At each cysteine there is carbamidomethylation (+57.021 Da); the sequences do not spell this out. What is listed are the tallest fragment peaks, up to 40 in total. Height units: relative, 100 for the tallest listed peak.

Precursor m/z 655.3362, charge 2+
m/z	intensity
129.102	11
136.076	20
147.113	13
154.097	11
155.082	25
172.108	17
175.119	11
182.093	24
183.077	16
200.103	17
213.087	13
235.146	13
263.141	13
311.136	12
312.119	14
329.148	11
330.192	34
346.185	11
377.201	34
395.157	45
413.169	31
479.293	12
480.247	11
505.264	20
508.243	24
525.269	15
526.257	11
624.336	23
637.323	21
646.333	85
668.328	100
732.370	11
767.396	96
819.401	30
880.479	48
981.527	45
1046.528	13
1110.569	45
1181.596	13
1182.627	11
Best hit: QAETLVYQTEK (99%)
Chemical formula: C57H92N14O21
Calculated mass: 1308.6561 Da
Error: +1.3 ppm
Share of listed intensity explained: 73%
Backbone bonds with an ion: 9 of 10
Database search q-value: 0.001
Protein: Chaperone protein DnaK (dnaK, P9WMJ9)
Residues: 512-522
Observed mass: 1308.658 Da
Specificity: one end was not made by the enzyme
Order taken from the database: T9-E10
Fragment assignments:
129.102	11	y1-H2O
136.076	20	imm. Y
147.113	13	y1
154.097	11	unassigned
155.082	25	unassigned
172.108	17	a2
175.119	11	unassigned
182.093	24	b2-H2O
183.077	16	b2-NH3
200.103	17	b2
213.087	13	unassigned
235.146	13	int VY-CO
263.141	13	int VY
311.136	12	b3-H2O
312.119	14	b3-NH3
329.148	11	b3
330.192	34	unassigned
346.185	11	unassigned
377.201	34	y3
395.157	45	unassigned
413.169	31	b4-NH3
479.293	12	unassigned
480.247	11	unassigned
505.264	20	y4
508.243	24	unassigned
525.269	15	b5-H2O
526.257	11	b5-NH3
624.336	23	b6-H2O
637.323	21	unassigned
646.333	85	p-H2O++
668.328	100	y5
732.370	11	unassigned
767.396	96	y6
819.401	30	unassigned
880.479	48	y7
981.527	45	y8
1046.528	13	unassigned
1110.569	45	y9
1181.596	13	y10
1182.627	11	unassigned

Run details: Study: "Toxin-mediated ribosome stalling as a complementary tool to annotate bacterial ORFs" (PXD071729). The biological material was derived from Mycobacterium tuberculosis H37Rv. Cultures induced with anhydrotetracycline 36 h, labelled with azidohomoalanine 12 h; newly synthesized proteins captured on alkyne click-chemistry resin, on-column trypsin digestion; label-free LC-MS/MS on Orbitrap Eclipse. Cleaved with trypsin. Measurements were performed with Orbitrap Eclipse as the instrument.